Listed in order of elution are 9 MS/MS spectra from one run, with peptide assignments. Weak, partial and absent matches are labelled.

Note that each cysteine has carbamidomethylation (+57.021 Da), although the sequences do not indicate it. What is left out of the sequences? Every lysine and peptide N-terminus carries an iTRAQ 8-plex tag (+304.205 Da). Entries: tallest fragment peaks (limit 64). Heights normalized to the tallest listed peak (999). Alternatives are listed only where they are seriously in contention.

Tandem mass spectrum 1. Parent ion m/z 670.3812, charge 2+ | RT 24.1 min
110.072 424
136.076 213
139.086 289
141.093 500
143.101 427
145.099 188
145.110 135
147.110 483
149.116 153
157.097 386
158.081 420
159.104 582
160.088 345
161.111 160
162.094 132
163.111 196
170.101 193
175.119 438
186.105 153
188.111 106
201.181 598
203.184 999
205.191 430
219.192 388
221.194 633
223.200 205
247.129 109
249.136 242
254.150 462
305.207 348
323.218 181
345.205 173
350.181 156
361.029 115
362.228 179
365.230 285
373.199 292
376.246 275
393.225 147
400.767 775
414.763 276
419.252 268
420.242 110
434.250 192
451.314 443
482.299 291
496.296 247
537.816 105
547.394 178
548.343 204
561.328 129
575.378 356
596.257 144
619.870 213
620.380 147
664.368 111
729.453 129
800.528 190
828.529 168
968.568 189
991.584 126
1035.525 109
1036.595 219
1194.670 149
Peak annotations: none made
Rank 1: not identified

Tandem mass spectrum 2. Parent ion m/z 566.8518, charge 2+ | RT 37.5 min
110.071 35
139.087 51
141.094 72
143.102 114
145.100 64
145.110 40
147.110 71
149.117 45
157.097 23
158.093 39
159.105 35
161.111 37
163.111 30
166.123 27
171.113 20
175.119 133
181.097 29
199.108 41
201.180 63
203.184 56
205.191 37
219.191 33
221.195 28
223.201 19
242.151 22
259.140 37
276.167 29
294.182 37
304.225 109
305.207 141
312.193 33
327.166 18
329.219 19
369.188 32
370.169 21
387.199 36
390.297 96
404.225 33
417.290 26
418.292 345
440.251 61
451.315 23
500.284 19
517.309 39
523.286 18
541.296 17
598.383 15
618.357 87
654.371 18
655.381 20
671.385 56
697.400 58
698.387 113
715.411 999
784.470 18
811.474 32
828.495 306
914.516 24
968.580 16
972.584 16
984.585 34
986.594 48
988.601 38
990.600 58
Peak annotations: 175.119 (y(1)), 276.167 (y(2)), 404.225 (y(3)), 517.309 (y(4)), 618.357 (y(5)), 715.411 (y(6)), 418.292 (b(1)), 158.093 (y(1)-NH3), 259.140 (y(2)-NH3), 387.199 (y(3)-NH3), 500.284 (y(4)-NH3), 697.400 (y(6)-H2O), 698.387 (y(6)-NH3), 598.383 (b(3)-H2O), 390.297 (a(1)), 171.113 (int PT-CO), 181.097 (int PT-H2O), 199.108 (int PT), 242.151 (int LQ), 294.182 (int PTL-H2O), 312.193 (int PTL), 440.251 (int PTLQ), 541.296 (int PTLQT)
Rank 1: IPTLQTR, 0.95
Calculated monoisotopic mass: 1131.6919 Da
Cleavages seen: 6 of 6

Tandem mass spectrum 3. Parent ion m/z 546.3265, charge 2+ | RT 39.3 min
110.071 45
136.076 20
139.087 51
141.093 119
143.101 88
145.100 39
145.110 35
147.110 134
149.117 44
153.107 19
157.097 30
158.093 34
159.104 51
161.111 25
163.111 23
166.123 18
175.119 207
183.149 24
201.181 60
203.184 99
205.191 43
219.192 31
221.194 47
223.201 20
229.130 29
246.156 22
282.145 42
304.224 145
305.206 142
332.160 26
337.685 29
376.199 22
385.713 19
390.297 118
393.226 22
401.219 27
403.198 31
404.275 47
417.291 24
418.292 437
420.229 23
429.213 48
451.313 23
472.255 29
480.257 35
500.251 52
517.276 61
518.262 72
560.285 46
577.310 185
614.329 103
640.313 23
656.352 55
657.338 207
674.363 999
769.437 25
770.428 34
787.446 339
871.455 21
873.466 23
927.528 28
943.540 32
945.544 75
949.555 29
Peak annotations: 175.119 (y(1)), 246.156 (y(2)), 393.226 (y(3)), 480.257 (y(4)), 577.310 (y(5)), 674.363 (y(6)), 337.685 (y(6)++), 158.093 (y(1)-NH3), 229.130 (y(2)-NH3), 376.199 (y(3)-NH3), 560.285 (y(5)-NH3), 656.352 (y(6)-H2O), 657.338 (y(6)-NH3), 282.145 (int PPS), 332.160 (int PSF), 403.198 (int PSFA), 429.213 (int PPSF), 500.251 (int PPSFA)
Rank 1: LPPSFAR, 0.95
Calculated monoisotopic mass: 1090.6442 Da
Cleavages seen: 6 of 6

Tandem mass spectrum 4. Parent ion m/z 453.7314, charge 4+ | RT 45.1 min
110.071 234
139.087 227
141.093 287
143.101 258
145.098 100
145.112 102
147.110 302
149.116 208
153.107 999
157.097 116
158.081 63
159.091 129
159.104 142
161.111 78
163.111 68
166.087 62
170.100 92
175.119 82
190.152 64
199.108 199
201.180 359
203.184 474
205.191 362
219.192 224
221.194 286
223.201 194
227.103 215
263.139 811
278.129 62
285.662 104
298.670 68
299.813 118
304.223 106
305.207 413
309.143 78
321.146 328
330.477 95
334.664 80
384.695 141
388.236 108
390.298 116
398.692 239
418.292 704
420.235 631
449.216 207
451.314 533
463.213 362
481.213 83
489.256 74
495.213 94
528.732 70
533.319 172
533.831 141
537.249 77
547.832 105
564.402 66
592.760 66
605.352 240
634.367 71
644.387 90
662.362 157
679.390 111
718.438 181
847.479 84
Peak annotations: none made
Rank 1: not identified

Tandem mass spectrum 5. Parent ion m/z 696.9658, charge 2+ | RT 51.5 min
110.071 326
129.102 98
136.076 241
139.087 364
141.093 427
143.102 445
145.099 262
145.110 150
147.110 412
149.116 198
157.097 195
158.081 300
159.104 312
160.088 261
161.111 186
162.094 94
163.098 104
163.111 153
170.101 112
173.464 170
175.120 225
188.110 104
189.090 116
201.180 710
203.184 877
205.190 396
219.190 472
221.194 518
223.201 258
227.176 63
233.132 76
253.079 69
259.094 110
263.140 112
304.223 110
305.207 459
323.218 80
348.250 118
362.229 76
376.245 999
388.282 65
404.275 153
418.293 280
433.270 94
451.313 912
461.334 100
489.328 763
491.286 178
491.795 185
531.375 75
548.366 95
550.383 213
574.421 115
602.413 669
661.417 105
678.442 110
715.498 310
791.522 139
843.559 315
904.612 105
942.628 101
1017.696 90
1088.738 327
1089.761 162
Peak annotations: 451.313 (y(1)), 550.383 (y(2)), 678.442 (y(4)), 791.522 (y(5)), 418.293 (b(1)), 531.375 (b(2)), 602.413 (b(3)), 715.498 (b(4)), 843.559 (b(6)), 942.628 (b(7)), 661.417 (y(4)-NH3), 574.421 (a(3))
Rank 1: LLALGAVK, 0.75

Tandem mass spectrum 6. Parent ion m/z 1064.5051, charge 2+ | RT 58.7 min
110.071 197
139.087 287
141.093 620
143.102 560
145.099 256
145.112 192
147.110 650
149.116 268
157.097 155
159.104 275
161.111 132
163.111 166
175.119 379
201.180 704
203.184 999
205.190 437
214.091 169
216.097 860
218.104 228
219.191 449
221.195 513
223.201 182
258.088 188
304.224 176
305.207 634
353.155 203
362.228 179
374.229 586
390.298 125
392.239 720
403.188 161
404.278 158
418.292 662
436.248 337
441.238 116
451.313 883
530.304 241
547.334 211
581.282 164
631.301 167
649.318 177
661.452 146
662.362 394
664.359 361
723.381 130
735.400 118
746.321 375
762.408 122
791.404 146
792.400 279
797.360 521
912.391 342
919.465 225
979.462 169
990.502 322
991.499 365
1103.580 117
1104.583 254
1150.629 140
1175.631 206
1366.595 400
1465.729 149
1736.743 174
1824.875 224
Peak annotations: 175.119 (y(1)), 581.282 (y(4)), 797.360 (y(6)), 912.391 (y(7)), 1366.595 (y(11)), 1736.743 (y(14)), 392.239 (b(1)), 649.318 (b(3)), 762.408 (b(4)), 631.301 (b(3)-H2O)
Rank 1: SPCIPEIDDSEFCVR, 0.85
Calculated monoisotopic mass: 2126.9919 Da
Cleavages seen: 7 of 14
Likely interfering peptide: IEDEQALAMQLQK (2+, m/z 1063.09): 451.313 (y(1)), 547.334 (b(2)), 662.362 (b(3)), 791.404 (b(4)), 919.465 (b(5)), 990.502 (b(6)), 1103.580 (b(7))

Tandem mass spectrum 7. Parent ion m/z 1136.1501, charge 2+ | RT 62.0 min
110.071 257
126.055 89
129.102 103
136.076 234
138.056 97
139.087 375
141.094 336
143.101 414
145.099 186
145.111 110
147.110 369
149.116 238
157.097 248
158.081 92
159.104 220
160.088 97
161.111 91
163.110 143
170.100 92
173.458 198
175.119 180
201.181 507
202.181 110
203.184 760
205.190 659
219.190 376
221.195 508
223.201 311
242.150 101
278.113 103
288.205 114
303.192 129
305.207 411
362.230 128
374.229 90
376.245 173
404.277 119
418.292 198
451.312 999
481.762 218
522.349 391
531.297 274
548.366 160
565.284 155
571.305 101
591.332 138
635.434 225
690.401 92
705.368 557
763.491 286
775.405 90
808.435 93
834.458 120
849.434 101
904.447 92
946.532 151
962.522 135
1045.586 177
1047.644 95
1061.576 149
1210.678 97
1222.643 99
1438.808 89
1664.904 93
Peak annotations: none made
Rank 1: unassigned

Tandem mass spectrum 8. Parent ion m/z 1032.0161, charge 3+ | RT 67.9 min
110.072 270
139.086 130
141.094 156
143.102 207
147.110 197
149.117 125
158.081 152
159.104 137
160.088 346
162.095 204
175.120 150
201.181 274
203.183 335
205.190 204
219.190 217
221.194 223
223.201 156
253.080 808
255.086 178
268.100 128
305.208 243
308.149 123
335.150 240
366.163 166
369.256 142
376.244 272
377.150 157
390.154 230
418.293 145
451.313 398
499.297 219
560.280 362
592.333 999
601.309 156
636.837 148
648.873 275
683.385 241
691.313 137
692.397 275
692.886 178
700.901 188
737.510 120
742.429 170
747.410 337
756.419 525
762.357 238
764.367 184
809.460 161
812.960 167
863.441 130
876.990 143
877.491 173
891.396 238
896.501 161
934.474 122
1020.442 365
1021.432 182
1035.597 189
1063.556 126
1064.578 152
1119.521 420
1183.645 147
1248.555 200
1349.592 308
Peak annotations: none made
Rank 1: unknown

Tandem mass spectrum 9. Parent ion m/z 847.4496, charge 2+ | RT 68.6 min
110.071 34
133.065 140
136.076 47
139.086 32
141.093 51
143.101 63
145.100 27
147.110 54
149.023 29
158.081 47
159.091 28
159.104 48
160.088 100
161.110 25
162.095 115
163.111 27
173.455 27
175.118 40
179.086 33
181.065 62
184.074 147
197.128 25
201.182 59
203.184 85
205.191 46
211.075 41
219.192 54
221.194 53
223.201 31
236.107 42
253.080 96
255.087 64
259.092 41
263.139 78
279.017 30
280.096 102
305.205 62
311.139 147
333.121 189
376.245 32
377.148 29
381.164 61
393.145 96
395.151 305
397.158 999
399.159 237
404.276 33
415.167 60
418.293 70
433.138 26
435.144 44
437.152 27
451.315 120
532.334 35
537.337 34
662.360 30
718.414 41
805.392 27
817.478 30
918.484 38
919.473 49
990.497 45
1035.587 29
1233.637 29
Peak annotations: none made
Rank 1: no peptide assigned

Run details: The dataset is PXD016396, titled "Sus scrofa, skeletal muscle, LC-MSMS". The sample is from Sus scrofa domesticus. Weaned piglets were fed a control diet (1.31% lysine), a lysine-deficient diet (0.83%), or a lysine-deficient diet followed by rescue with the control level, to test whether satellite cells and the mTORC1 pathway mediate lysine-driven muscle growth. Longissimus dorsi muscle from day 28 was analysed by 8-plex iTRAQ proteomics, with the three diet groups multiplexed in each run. Muscle lysed in SDS/urea buffer with PMSF, reduced with TCEP, alkylated with iodoacetamide, trypsin digested, iTRAQ 8-plex labelled, pooled and fractionated; nano-LC-MS/MS on an Orbitrap instrument. Conditions of this sample: run type: fraction series; strain: Duroc x Landrace x Large White crossbred; material: longissimus dorsi skeletal muscle; multiplexed diets: control (1.31% lysine), lysine deficiency (0.83% lysine), lysine rescue, pooled reference; fraction: 10. Protease: trypsin. The instrument in this experiment was Orbitrap Fusion; ions were fragmented by HCD.